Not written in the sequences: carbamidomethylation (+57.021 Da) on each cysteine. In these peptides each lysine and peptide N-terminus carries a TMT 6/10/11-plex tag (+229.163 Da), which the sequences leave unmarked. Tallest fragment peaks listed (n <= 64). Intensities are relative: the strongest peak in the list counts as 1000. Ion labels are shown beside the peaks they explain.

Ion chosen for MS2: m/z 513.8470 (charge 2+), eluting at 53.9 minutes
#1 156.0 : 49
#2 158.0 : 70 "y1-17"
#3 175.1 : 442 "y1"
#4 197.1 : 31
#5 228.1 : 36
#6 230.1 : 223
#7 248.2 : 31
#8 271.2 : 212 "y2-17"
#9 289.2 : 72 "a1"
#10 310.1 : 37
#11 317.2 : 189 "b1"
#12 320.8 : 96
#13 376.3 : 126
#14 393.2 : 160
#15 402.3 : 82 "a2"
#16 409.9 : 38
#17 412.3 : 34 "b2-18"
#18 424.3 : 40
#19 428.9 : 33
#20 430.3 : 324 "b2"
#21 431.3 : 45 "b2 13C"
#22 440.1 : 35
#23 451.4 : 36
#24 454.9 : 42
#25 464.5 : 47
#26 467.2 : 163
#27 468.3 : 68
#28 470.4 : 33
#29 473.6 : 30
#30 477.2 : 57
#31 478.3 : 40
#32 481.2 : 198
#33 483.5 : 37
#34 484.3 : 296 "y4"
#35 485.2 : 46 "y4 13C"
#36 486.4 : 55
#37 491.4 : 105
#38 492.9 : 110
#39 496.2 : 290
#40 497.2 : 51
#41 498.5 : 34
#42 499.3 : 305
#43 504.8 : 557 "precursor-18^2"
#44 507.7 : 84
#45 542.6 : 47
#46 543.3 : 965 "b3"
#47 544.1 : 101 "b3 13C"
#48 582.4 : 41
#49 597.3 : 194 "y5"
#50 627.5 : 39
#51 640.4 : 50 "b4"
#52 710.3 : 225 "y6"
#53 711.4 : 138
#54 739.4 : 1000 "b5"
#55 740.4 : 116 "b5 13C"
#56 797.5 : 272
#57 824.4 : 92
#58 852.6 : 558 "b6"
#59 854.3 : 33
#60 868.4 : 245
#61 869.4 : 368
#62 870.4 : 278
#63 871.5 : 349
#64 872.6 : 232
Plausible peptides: {"SILPVLR": 0.50, "SLLPVLR": 0.50}
Neutral mass: 1025.679 Da

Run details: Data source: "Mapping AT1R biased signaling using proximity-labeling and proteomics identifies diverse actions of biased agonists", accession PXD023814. Sample origin: Homo sapiens. The sample: material: cells (streptavidin-enriched proximity-labeled proteins); genotype: doxycycline-inducible AT1R-APEX overexpression; extract: biotin-streptavidin enrichment; method: TMT multiplexed labeling, Orbitrap. Digested with trypsin. The peptide ions were fragmented by CID. Fragment masses are of low resolution, good to about 0.5 m/z.